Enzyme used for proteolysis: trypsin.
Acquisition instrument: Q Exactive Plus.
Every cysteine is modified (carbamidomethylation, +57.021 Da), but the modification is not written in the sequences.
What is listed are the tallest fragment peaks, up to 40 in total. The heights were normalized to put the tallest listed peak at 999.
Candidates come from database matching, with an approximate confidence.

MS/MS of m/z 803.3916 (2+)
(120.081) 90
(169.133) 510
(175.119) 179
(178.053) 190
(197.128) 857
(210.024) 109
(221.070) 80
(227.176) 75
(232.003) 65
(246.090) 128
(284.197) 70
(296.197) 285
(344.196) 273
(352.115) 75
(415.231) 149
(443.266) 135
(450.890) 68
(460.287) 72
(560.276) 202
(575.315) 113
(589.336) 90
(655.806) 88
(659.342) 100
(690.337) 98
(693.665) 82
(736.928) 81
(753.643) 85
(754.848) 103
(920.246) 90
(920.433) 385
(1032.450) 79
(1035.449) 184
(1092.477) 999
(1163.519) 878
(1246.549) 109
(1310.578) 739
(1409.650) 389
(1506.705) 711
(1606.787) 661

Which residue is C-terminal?
Arginine, R.

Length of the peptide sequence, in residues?
15 amino acid residues.

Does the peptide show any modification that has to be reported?
No, there is none to report.

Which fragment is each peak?
* 120.081 = F immonium
* 169.133 = a2
* 175.119 = y1
* 197.128 = b2
* 296.197 = b3
* 344.196 = internal-PVF
* 415.231 = internal-PVFA
* 443.266 = b4
* 460.287 = y4
* 575.315 = y5
* 690.337 = y6
* 920.433 = y8
* 1035.449 = y9
* 1092.477 = y10
* 1163.519 = y11
* 1310.578 = y12
* 1409.650 = y13
* 1506.705 = y14

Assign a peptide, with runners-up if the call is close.
1) VPVFAGDTEDDITAR (very strong, 99%)

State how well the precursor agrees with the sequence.
Theory gives m/z 803.3914; the error is then +0.3 ppm.

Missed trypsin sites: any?
There are none.

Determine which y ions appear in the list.
y1, y4, y5, y6, y8, y9, y10, y11, y12, y13 and y14.